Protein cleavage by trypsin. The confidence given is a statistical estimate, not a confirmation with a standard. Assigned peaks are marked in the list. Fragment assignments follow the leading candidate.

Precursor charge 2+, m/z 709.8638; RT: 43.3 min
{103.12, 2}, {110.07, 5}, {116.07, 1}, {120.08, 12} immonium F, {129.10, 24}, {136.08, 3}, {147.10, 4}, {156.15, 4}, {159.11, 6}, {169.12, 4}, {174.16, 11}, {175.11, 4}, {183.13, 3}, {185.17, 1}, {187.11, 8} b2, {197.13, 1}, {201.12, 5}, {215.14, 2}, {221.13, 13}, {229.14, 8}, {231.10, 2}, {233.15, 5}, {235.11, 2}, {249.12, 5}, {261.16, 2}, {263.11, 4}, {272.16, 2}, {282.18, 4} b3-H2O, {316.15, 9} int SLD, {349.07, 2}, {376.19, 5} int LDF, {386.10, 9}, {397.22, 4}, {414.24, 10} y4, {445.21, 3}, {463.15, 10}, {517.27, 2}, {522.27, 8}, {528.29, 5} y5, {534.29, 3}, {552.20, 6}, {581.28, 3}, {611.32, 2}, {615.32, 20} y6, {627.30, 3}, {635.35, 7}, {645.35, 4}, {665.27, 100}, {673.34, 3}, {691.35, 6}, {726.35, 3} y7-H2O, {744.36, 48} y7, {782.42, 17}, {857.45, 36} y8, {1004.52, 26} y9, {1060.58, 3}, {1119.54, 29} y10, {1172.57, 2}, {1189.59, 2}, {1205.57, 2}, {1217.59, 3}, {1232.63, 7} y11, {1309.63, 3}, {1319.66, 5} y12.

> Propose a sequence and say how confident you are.
VSLDFIESNPAAR (good, 90%)

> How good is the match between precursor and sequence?
The m/z calculates to 709.8673, so the error is -5.0 ppm.

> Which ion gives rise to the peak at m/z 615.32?
Ion: y6. m/z: 615.32. Corresponds to the last 6 residues (SNPAAR), charge 1+.